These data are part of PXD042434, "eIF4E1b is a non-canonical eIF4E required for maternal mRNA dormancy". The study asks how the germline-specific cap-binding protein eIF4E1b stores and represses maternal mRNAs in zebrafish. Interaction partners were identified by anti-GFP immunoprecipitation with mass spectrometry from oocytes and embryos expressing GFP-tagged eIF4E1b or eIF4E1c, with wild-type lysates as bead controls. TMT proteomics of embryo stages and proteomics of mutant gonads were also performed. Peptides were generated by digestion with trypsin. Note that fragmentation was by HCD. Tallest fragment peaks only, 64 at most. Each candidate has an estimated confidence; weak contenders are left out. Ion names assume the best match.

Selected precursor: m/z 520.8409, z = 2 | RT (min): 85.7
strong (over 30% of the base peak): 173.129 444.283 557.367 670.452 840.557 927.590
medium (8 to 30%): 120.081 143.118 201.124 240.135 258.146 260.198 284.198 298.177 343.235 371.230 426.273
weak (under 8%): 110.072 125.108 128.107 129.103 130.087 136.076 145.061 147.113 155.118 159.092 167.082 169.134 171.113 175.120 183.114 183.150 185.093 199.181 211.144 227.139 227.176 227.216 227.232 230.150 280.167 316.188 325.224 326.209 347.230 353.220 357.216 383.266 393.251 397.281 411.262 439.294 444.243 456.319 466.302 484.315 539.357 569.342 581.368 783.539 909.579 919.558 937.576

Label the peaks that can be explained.
147.113 -> y1+ +K, 260.198 -> y2+ +L, 347.230 -> y3+ +S, 444.283 -> y4+ +P, 557.367 -> y5+ +L, 670.452 -> y6+ +I, 783.539 -> y7+ +L, 840.557 -> y8+ +G, 927.590 -> y9+ +S, 201.124 -> b2+ +LS, 258.146 -> b3+ +G, 371.230 -> b4+ +L, 484.315 -> b5+ +I, 129.103 -> y1-H2O+, 130.087 -> y1-NH3+, 426.273 -> y4-H2O+, 539.357 -> y5-H2O+, 383.266 -> y7-H2O++, 909.579 -> y9-H2O+, 183.114 -> b2-H2O+, 240.135 -> b3-H2O+, 353.220 -> b4-H2O+, 466.302 -> b5-H2O+, 173.129 -> a2+, 230.150 -> a3+, 343.235 -> a4+, 456.319 -> a5+, 143.118 -> internal GL-CO, 145.061 -> internal SG, 167.082 -> internal PS-H2O, 171.113 -> internal GL, 183.150 -> internal LP-CO, 185.093 -> internal PS, 199.181 -> internal LI-CO, 211.144 -> internal LP, 227.176 -> internal LI, 280.167 -> internal LPS-H2O, 284.198 -> internal GLI, 298.177 -> internal LPS, 397.281 -> internal GLIL, 411.262 -> internal ILPS

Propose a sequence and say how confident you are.
LSGLILPSLK (confidence 0.99)

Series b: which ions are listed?
b2, b3, b4 and b5.

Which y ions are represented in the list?
y1, y2, y3, y4, y5, y6, y7, y8 and y9.

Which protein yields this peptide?
Alkylglycerone-phosphate synthase (agps, Q7ZVJ9), residues 91 to 100.

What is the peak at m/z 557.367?
m/z 557.367 is labelled y5+, which refers to the last 5 residues (LPSLK), charge 1+.